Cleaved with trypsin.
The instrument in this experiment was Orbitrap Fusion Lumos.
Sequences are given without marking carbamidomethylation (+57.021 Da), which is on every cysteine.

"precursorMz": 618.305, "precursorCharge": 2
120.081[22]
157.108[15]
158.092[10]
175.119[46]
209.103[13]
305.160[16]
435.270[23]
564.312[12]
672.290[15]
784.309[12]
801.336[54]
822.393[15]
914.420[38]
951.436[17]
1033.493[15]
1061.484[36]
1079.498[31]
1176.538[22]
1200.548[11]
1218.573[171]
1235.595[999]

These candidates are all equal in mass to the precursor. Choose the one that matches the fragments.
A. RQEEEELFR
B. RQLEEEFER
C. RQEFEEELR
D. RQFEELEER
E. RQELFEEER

The answer is A, RQEEEELFR.

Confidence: 99%
Peak identities: [(120.081, "immonium F"), (157.108, "y1-H2O"), (158.092, "y1-NH3"), (175.119, "y1"), (305.160, "y2-NH3"), (435.270, "y3"), (564.312, "y4"), (672.290, "b5"), (784.309, "b6-NH3"), (801.336, "b6"), (822.393, "y6"), (914.420, "b7"), (951.436, "y7"), (1033.493, "a8"), (1061.484, "b8"), (1079.498, "y8"), (1235.595, "precursor")]